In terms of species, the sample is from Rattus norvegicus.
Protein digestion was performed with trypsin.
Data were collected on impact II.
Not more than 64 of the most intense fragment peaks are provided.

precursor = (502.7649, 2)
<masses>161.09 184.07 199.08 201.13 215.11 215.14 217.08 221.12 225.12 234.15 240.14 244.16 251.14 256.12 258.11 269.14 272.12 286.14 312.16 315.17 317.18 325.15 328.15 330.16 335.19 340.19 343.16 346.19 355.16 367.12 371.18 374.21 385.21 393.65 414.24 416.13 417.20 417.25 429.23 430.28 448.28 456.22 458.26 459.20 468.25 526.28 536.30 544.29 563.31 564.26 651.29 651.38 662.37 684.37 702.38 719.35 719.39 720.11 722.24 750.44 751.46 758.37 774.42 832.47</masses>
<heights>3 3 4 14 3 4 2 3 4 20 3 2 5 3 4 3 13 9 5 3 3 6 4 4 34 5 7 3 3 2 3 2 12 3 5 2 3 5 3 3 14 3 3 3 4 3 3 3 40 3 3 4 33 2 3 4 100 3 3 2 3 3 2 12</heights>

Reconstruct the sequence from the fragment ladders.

Precursor m/z 502.7649, charge 2+, neutral mass 1003.515 Da.

The y series goes from the C-terminus, and its starting value is water plus a proton (19.018):
y2 234.15: +215.13 = a mass that would fit K + S
y3 335.19: +101.04 = T
y4 448.28: +113.09 = L/I
y5 563.31: +115.03 = D
y6 662.37: +99.06 = V
y7 719.39: +57.02 = G
y8 832.47: +113.08 = L/I
Last y -> MH+ (whole peptide): 172.05 = a mass that would fit D + G

The b series goes from the N-terminus, and its starting value is a proton (1.007):
b? 286.14: +285.13 = a mass that would fit E + R, or V + W
b? 343.16: +57.02 = G

The steps fix (172.05 Da)LGVDLT(215.13 Da), where a mass stands for residues that they leave open. Read L as L or I.

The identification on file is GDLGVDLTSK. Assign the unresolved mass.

Gap 172.05 -> GD (172.048)
Gap 215.13 -> SK (215.127)
Peptide mass: 1003.519 Da (calculated).

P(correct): 99%
Peak assignments:
int(LT)	215.14
y2	234.15
b3	286.14
a4	315.17
y3-H2O	317.18
b4-H2O	325.15
int(DLT)	330.16
y3	335.19
b4	343.16
int(DLGV)	385.21
int(DLTS)	417.20
int(VDLT)	429.23
y4	448.28
y5	563.31
y6	662.37
y7	719.39
y8	832.47